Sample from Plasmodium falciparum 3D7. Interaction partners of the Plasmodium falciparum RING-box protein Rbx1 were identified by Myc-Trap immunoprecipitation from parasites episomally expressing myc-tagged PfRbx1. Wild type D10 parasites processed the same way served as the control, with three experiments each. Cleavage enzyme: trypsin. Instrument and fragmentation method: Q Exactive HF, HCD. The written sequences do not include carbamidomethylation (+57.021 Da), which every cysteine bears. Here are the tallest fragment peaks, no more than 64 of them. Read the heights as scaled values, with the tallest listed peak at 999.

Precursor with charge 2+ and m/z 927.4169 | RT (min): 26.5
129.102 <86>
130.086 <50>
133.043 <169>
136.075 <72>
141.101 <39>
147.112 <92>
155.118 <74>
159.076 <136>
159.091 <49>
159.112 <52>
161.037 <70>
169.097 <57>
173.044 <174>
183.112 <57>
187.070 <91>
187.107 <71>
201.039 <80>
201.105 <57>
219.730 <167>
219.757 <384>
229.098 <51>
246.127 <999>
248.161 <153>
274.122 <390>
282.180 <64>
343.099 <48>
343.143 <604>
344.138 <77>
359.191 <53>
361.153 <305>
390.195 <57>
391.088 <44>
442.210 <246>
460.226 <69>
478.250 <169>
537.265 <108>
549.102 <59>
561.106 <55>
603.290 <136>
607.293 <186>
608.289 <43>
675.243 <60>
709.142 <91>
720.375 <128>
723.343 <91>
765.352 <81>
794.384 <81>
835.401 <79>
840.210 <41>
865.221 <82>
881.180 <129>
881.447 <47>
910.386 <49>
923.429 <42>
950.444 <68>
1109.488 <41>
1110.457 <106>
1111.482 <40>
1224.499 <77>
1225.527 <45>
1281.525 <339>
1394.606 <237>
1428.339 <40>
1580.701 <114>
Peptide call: CISVLGNCDDIETETK [high, 99%]
Mods: only the fixed ones
Formula: C74H124N20O31S2
Calculated monoisotopic mass: 1852.8183 Da
Observed mass: 1852.819 Da
Annotated peaks:
129.102 → y(1)-H2O
130.086 → y(1)-NH3
133.043 → a(1)
147.112 → y(1)
159.112 → int(SV-CO)
169.097 → int(SV-H2O)
187.107 → int(SV)
246.127 → a(2)
248.161 → y(2)
274.122 → b(2)
343.143 → b(3)-H2O
359.191 → y(3)-H2O
361.153 → b(3)
391.088 → int(CDD)
442.210 → b(4)-H2O
460.226 → b(4)
478.250 → y(4)
607.293 → y(5)
720.375 → y(6)
835.401 → y(7)
1110.457 → y(9)
1224.499 → y(10)
1281.525 → y(11)
1394.606 → y(12)
1580.701 → y(14)